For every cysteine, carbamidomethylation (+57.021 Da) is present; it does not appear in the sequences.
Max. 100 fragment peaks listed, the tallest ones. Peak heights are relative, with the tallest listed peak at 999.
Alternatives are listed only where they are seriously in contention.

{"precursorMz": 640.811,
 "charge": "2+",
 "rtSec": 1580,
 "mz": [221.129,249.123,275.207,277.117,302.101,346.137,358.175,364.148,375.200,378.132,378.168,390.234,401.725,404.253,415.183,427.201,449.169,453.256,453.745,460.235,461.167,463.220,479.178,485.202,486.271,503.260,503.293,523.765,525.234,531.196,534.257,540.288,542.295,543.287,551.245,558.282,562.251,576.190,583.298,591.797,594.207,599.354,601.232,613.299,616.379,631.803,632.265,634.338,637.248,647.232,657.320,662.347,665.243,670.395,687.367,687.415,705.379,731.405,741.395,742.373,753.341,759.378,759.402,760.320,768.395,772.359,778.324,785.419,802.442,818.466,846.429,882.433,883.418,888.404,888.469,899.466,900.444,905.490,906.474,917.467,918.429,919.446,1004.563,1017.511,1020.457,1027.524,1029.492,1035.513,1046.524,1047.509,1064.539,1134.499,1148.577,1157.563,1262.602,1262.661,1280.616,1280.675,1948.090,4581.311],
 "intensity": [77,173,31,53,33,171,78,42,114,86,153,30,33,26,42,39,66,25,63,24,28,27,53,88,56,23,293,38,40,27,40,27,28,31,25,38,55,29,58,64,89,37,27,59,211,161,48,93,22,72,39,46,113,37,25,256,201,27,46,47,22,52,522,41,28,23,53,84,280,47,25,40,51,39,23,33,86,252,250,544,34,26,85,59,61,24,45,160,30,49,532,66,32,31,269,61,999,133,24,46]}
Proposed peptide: DTFDDAIKNNK
Est. probability: 50%
Runners-up: DTFDDALKNNK, 50%
Precursor neutral mass: 1279.607 Da
Marked peaks under the best match: int. TF-28 (221.13), int. TF (249.12), int. DDA (302.10), b3-18 (346.14), y3-17 (358.18), b3 (364.15), y3 (375.20), int. FDD (378.13), y7(2+) (401.73), int. DDAI (415.18), int. FDDA (449.17), b4-18 (461.17), b4 (479.18), y4-17 (486.27), y4 (503.29), y9-18(2+) (523.77), b5-18 (576.19), y10(2+) (583.30), b5 (594.21), y5-17 (599.35), y5 (616.38), precursor-18(2+) (631.80), a6 (637.25), b6-18 (647.23), b6 (665.24), y6-17 (670.40), y6 (687.42), b7-18 (760.32), b7 (778.32), y7-17 (785.42), y7 (802.44), b8-18 (888.40), y8-18 (899.47), y8-17 (900.44), y8 (917.47), b9 (1020.46), y9-18 (1046.52), y9-17 (1047.51), y9 (1064.54), b10 (1134.50), precursor (1280.62)

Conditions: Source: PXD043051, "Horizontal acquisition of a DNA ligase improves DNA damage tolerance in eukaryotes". organism=Adineta vaga. The sample: material: whole animal soluble protein extract. The proteins were cleaved with trypsin. Run on timsTOF Pro.